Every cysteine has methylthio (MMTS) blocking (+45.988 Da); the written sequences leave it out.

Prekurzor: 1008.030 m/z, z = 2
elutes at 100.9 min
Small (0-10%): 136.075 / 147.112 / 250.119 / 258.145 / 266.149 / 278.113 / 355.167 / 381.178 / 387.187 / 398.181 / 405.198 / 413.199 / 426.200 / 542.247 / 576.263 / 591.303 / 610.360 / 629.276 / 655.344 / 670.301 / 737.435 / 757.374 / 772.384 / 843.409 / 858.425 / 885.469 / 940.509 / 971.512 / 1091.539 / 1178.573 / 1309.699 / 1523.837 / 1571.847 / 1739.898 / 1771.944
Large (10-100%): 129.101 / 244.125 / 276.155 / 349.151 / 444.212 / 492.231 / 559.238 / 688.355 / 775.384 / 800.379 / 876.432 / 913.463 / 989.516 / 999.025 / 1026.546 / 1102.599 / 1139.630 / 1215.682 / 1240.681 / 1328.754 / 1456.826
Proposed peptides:
1) KDAEDQLLIITSPVSEEK: 99%
Molecular formula: C87H147N21O33; Theoretical neutral mass: 2014.0470 Da; Cleavages seen: 15 of 17; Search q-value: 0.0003; Species: Heligmosomoides polygyrus
Marked peaks: y1 = 147.112, y2 = 276.155, y3 = 405.198, y4 = 492.231, y5 = 591.303, y6 = 688.355, y7 = 775.384, y8 = 876.432, y9 = 989.516, y10 = 1102.599, y11 = 1215.682, y12 = 1328.754, y13 = 1456.826, y14 = 1571.847, y16 = 1771.944, b2 = 244.125, b4 = 444.212, b5 = 559.238, b7 = 800.379, b8 = 913.463, b9 = 1026.546, b10 = 1139.630, b11 = 1240.681, b14 = 1523.837, b16 = 1739.898, y1-H2O = 129.101, y2-H2O = 258.145, y3-H2O = 387.187, y7-H2O = 757.374, y8-H2O = 858.425, y9-H2O = 971.512, b4-H2O = 426.200, b12-H2O = 1309.699, a7 = 772.384, a8 = 885.469, p-H2O(2+) = 999.025, int PVSEE = 542.247

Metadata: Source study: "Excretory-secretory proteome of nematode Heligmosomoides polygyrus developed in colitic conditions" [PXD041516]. The biological source of the sample is Heligmosomoides polygyrus bakeri. L4 larvae collected 6 days post infection, cultured in vitro by sex; excretory-secretory proteins trypsin digested; LC-MS/MS on LTQ Orbitrap Elite (HCD); Mascot search against NCBInr Nematoda. Sample details: material: excretory-secretory products; time: L4 stage (6 days post infection). Digestion: trypsin. The instrument in this experiment was LTQ Orbitrap Elite.